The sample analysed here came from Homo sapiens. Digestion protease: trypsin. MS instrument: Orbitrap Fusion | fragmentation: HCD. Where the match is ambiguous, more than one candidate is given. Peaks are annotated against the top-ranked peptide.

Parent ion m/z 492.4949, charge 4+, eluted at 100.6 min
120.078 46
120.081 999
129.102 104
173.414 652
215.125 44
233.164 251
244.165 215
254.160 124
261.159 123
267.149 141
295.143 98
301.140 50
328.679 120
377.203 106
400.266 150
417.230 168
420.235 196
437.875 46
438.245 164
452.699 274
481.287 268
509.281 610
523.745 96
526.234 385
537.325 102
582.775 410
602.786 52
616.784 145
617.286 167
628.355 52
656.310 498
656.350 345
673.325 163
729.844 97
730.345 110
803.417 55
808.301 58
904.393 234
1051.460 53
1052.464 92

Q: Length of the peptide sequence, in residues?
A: The peptide has 16 residues.

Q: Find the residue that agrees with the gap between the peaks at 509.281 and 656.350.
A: That is a gap of 147.069, so it matches phenylalanine (F) (residue mass 147.068).

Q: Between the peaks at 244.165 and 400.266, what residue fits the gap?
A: The separation is 156.101, consistent with arginine (R) at residue mass 156.101.

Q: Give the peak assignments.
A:
- y2 +PK, 244.165
- y3 +R, 400.266
- y4 +H, 537.325
- y6^2 +SE, 377.203
- y7 +C[Trioxidation], 904.393
- y7^2, 452.699
- y8 +F, 1051.460
- y8^2, 526.234
- y9^2 +L, 582.775
- y10^2 +F, 656.310
- y10^3, 437.875
- y11^2 +F, 729.844
- b2 +RP, 254.160
- b4 +PS, 438.245
- b5 +A, 509.281
- b6 +F, 656.350
- b6^2, 328.679
- b7 +F, 803.417
- y1-18, 129.102
- b4-18, 420.235
- a5, 481.287
- a6, 628.355
- internal-FL-28, 233.164
- internal-FL, 261.159
- internal-FF-28, 267.149
- internal-FF, 295.143
- immonium F, 120.081
- y11^2+i, 730.345

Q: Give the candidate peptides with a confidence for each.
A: RPPSAFFLFC[Trioxidation]SEHRPK
Confidence in the match: strong